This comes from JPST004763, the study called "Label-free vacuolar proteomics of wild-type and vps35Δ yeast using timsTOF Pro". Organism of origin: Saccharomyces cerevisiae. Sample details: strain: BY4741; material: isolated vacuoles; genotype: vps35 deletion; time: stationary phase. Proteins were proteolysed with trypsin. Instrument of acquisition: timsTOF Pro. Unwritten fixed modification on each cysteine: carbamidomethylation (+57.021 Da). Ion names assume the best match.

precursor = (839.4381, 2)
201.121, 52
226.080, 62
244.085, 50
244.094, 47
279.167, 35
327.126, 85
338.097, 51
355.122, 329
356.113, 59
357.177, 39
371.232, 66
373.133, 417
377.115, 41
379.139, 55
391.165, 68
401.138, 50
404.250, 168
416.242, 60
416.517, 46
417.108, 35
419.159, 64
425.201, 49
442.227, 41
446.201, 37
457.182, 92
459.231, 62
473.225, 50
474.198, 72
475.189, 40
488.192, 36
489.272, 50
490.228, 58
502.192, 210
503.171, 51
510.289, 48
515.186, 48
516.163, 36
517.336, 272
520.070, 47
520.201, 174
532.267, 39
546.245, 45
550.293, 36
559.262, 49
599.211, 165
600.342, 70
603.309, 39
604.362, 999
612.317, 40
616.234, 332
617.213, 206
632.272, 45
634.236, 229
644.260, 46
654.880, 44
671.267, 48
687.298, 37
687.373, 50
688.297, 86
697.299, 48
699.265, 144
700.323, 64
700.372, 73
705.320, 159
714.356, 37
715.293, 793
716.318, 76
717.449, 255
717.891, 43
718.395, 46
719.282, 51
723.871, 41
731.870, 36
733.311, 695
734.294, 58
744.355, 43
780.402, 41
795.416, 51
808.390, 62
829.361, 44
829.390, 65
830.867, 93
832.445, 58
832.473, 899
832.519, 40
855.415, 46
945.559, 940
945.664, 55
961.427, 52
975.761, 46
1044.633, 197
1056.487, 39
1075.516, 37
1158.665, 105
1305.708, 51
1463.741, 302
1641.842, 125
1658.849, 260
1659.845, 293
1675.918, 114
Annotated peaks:
* 201.121 = int(IS)
* 226.080 = b2-H2O
* 244.094 = b2
* 355.122 = b3-H2O
* 356.113 = b3-NH3
* 373.133 = b3
* 404.250 = y4
* 442.227 = int(NVID)
* 490.228 = int(EFNV)
* 502.192 = b4-H2O
* 503.171 = b4-NH3
* 517.336 = y5
* 520.201 = b4
* 604.362 = y6
* 616.234 = b5-H2O
* 617.213 = b5-NH3
* 634.236 = b5
* 705.320 = a6
* 715.293 = b6-H2O
* 717.449 = y7
* 717.891 = y13++
* 718.395 = y13++ isotope
* 733.311 = b6
* 829.361 = b7-NH3
* 832.473 = y8
* 945.559 = y9
* 961.427 = b8
* 1044.633 = y10
* 1056.487 = b9-H2O
* 1158.665 = y11
Suggested sequence: ENEFNVIDISLGLSK
Est. probability: 99%
Next best: none found
PTMs: none; Source protein: FACT complex subunit SPT16 (SPT16, P32558); Position in protein: 157-171; Measured neutral mass: 1676.862 Da; Order taken from the database: E1-N2, G12-K15